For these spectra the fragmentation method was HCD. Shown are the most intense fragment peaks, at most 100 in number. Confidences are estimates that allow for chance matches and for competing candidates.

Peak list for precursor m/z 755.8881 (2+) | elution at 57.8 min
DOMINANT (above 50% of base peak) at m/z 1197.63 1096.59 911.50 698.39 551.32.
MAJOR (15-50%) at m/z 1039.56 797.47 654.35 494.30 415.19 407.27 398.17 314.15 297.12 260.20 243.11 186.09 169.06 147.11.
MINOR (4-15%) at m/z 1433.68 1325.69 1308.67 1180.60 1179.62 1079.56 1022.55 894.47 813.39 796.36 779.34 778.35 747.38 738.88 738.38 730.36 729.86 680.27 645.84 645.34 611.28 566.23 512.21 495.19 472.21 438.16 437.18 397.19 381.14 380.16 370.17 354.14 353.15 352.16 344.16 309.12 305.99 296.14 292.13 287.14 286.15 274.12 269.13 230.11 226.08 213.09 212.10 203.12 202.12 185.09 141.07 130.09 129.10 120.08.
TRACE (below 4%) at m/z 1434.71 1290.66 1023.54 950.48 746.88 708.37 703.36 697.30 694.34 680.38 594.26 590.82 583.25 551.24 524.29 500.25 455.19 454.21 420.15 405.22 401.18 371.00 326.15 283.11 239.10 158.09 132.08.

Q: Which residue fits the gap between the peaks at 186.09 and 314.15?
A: The distance between the peaks is 128.06, which fits the residue mass of glutamine (Q), 128.06.

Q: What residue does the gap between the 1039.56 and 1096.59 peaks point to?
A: The observed gap, 57.03, agrees with the residue mass of glycine (G), 57.02.

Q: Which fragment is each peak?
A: 120.08 [F immonium], 129.10 [y1-H2O], 130.09 [y1-NH3], 147.11 [y1], 158.09 [a2], 169.06 [b2-NH3], 186.09 [b2], 202.12 [int. QT-CO], 212.10 [int. QT-H2O], 230.11 [int. QT], 243.11 [int. NQ], 260.20 [y2], 269.13 [int. QTG-H2O], 274.12 [int. FGS-H2O], 286.15 [a3], 287.14 [int. QTG], 292.13 [int. FGS], 296.14 [b3-H2O], 297.12 [b3-NH3], 314.15 [b3], 326.15 [int. NQT-H2O], 344.16 [int. NQT], 397.19 [b4-H2O], 398.17 [b4-NH3], 401.18 [int. NQTG], 405.22 [int. GSFL], 407.27 [y3], 415.19 [b4], 454.21 [b5-H2O], 455.19 [b5-NH3], 472.21 [b5], 494.30 [y4], 551.32 [y5], 583.25 [b6-NH3], 654.35 [y12-H2O 2+], 680.38 [y6-H2O], 698.39 [y6], 746.88 [p-H2O 2+], 747.38 [p-NH3 2+], 796.36 [b8-NH3], 797.47 [y7], 813.39 [b8], 894.47 [y8-NH3], 911.50 [y8], 1039.56 [y9], 1079.56 [y10-NH3], 1096.59 [y10], 1179.62 [y11-H2O], 1180.60 [y11-NH3], 1197.63 [y11], 1308.67 [y12-NH3], 1325.69 [y12]

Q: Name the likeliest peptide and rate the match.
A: ANQTGQNVFGSFLK [99%]

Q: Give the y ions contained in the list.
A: y1, y2, y3, y4, y5, y6, y7, y8, y9, y10, y11 and y12.